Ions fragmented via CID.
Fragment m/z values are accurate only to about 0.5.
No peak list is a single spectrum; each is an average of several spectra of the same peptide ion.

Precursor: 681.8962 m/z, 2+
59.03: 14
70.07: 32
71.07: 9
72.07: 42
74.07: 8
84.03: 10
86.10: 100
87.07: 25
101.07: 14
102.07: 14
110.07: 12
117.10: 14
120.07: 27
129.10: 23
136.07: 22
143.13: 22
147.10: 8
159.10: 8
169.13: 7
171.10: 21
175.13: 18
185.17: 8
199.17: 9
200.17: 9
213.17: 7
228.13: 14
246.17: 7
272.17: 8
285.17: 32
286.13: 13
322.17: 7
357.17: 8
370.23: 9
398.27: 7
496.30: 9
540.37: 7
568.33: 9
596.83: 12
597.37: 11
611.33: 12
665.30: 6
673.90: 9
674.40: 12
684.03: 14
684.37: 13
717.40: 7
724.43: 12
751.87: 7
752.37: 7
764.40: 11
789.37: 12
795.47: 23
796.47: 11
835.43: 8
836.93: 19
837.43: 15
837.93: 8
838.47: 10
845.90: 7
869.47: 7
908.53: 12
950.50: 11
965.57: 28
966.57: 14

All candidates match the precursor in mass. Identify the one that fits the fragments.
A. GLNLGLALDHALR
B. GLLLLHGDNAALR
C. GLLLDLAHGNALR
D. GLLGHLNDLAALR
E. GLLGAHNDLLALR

A
The b and y ion matches total 13 for A, 5 for B, 5 for C, 4 for D and 4 for E.

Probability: 99%
Interpreted peaks:
| m/z | ion |
|---|---|
| 86.10 | imm. L/I |
| 110.07 | imm. H |
| 143.13 | a2 |
| 171.10 | b2 |
| 175.13 | y1 |
| 285.17 | b3 |
| 370.23 | a4 |
| 398.27 | b4 |
| 496.30 | y4 |
| 568.33 | b6 |
| 596.83 | y11++ |
| 611.33 | y5 |
| 724.43 | y6 |
| 752.37 | b8 |
| 795.47 | y7 |
| 796.47 | y7 M+1 |
| 908.53 | y8 |
| 965.57 | y9 |
| 966.57 | y9 M+1 |